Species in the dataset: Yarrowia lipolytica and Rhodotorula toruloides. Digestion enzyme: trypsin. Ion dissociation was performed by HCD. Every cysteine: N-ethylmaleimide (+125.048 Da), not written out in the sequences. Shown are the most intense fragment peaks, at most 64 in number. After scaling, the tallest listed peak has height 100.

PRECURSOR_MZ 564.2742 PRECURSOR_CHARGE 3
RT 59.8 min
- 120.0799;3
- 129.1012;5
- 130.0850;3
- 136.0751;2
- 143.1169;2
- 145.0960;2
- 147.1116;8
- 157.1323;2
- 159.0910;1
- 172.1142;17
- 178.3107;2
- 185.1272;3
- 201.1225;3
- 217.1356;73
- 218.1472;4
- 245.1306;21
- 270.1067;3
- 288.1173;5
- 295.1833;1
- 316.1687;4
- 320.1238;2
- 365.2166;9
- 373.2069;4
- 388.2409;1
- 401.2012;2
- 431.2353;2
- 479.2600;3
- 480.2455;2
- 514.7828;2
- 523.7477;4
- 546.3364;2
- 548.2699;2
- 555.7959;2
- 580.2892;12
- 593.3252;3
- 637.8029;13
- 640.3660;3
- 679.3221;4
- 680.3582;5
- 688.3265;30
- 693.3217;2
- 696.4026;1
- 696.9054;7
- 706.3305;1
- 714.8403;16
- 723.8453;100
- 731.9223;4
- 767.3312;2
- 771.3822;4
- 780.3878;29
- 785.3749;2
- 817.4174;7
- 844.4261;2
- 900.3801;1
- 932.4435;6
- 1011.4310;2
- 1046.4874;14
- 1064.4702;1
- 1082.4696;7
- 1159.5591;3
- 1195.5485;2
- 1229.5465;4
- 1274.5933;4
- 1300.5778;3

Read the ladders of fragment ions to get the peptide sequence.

The 3+ precursor ion, m/z 564.2742, has neutral mass 1689.801 Da.

y ions read from the C-terminal end; the starting point is water plus a proton (19.018):
y1 147.1116: +128.0938 = K
y2 218.1472: +71.0356 = A
y3 365.2166: +147.0694 = F
y4 480.2455: +115.0289 = D
y5 593.3252: +113.0797 = L/I
y6 680.3582: +87.0330 = S
y7 817.4174: +137.0592 = H
y8 932.4435: +115.0261 = D
y9 1046.4874: +114.0439 = N
y10 1159.5591: +113.0717 = L/I
y11 1274.5933: +115.0342 = D
From the end of the y ladder to the whole peptide (MH+): 416.21 = unidentified residues

b series read N-terminus first; origin at a proton (1.007):
b2 245.1306: +244.1233 = maybe F + P, or L/I + M; order not shown
b3 316.1687: +71.0381 = A

Joining the ladders at b 316.1687 and y 1274.5933: 101.05 = T

Result: {244.1233}ATDLNDHSLDFAK, incomplete where a mass is shown. L stands for leucine or isoleucine, which have the same mass.

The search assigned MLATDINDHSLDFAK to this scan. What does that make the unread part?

244.1233: ML, 244.125 by calculation
Total: 1689.803 Da calculated, 1689.801 Da from the precursor.

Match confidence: 0.99
Peak identities:
120.0799,imm. F
129.1012,y1-H2O
130.0850,y1-NH3
147.1116,y1
157.1323,int. LA-CO
185.1272,int. LA
201.1225,y2-NH3
217.1356,a2
218.1472,y2
245.1306,b2
270.1067,int. ATD-H2O
288.1173,int. ATD
316.1687,b3
365.2166,y3
401.2012,int. LATD
480.2455,y4
523.7477,y9(2+)
580.2892,y10(2+)
593.3252,y5
637.8029,y11(2+)
679.3221,y12-H2O(2+)
680.3582,y6
688.3265,y12(2+)
714.8403,y13-H2O(2+)
723.8453,y13(2+)
771.3822,y14-H2O(2+)
780.3878,y14(2+)
817.4174,y7
932.4435,y8
1046.4874,y9
1159.5591,y10
1274.5933,y11